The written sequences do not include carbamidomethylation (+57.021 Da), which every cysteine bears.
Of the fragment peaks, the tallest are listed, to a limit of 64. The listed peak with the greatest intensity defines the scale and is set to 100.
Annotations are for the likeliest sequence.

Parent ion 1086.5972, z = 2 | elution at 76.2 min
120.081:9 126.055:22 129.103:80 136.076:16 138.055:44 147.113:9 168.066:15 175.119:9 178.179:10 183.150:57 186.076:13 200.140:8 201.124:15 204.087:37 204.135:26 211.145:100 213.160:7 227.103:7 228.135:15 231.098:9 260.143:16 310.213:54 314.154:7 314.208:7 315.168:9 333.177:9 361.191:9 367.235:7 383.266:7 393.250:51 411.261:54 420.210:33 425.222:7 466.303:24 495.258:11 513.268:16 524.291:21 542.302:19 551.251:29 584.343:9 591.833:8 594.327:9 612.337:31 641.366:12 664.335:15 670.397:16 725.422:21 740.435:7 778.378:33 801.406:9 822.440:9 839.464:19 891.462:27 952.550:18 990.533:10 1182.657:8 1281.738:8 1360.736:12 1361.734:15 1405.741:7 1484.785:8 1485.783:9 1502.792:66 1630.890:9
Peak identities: 211.145 b2, 129.103 y1-H2O, 1502.792 y15, 183.150 a2, 310.213 b3, 411.261 b4, 393.250 b4-H2O, 420.210 y4, 778.378 y7, 551.251 y5, 891.462 y8, 204.135 y2, 524.291 b5-H2O, 542.302 b5, 513.268 internal PGSGTL, 260.143 internal MK, 670.397 b6, 228.135 internal IN, 201.124 internal VT, 664.335 y6, 641.366 b13++, 990.533 y9, 1630.890 y16, 315.168 y3-H2O, 1485.783 y15-H2O iso1, 147.113 y1, 333.177 y3, 361.191 internal TMK, 594.327 y11-NH3++, 591.833 b12++, 1182.657 b12, 200.140 internal IN-CO, 1484.785 y15-H2O, 1281.738 b13, 314.208 internal LVT, 1405.741 y14, 213.160 internal LV, 383.266 a4
Sequence: PLVTMKPGSGTLVINIMSEGK
Conf.: very high
Modifications: none; Molecular formula: C95H166N24O29S2; Theoretical neutral mass: 2171.1694 Da; Share of listed intensity explained: 69%; Cleavages seen: 15 of 20; Protein: Neuronal cell adhesion molecule (Nrcam, Q810U4); Order not shown by the fragments: P1-L2, G8-L12

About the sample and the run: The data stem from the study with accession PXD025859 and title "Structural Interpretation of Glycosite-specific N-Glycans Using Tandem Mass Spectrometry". The sample: organism: Mus musculus; material: brain; treatment: sialidase. Digested with trypsin. MS2 spectra: HCD, acquired on Orbitrap Fusion Lumos.